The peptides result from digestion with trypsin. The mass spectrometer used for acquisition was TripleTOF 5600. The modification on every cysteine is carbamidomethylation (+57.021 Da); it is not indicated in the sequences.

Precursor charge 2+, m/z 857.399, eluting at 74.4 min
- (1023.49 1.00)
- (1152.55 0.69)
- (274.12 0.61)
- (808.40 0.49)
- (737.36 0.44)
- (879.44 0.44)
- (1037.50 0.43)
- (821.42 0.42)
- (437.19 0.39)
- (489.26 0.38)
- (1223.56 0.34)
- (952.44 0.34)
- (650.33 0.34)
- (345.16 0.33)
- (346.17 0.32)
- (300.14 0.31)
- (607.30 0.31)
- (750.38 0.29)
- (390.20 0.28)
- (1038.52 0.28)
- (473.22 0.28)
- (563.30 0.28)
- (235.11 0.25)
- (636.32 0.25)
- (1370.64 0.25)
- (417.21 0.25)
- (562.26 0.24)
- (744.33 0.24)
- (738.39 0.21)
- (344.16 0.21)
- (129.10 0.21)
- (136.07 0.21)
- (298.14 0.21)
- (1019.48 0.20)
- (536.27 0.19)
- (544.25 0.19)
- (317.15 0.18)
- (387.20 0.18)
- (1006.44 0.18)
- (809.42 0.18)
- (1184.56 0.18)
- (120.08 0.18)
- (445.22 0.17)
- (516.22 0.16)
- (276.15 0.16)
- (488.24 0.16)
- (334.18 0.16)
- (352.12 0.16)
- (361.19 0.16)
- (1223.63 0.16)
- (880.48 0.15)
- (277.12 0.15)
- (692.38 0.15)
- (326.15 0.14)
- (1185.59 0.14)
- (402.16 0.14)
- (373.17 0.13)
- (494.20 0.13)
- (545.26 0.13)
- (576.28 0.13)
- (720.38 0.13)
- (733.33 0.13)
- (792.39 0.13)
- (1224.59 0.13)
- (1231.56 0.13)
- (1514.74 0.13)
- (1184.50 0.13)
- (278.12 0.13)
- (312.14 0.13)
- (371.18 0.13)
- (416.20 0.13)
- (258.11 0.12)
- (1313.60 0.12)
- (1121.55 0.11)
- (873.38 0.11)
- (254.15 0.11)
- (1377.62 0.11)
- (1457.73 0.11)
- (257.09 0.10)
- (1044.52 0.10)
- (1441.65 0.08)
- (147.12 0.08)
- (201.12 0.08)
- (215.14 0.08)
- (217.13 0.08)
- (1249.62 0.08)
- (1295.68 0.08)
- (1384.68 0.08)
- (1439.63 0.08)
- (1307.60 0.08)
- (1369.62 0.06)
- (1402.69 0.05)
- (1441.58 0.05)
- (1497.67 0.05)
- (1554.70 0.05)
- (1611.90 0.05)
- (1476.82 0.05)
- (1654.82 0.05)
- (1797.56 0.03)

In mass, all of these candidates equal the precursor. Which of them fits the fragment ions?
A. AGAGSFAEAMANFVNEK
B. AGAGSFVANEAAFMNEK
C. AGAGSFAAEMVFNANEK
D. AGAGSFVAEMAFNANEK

Candidate A: AGAGSFAEAMANFVNEK. Counting the matched b and y ions gives 14 for A, 6 for B, 10 for C and 6 for D.

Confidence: secure, 99%
Labelled peaks:
imm. F	120.08
y1-H2O	129.10
y1	147.12
internal AMA	274.12
y2	276.15
b5-H2O	326.15
b5	344.16
y3-NH3	373.17
y3	390.20
b6-H2O	473.22
y4	489.26
b7-H2O	544.25
b7	562.26
y5	636.32
b9-H2O	744.33
y6	750.38
y7	821.42
y8	952.44
y9	1023.49
y10	1152.55
y11	1223.56
y12	1370.64
y14-NH3	1497.67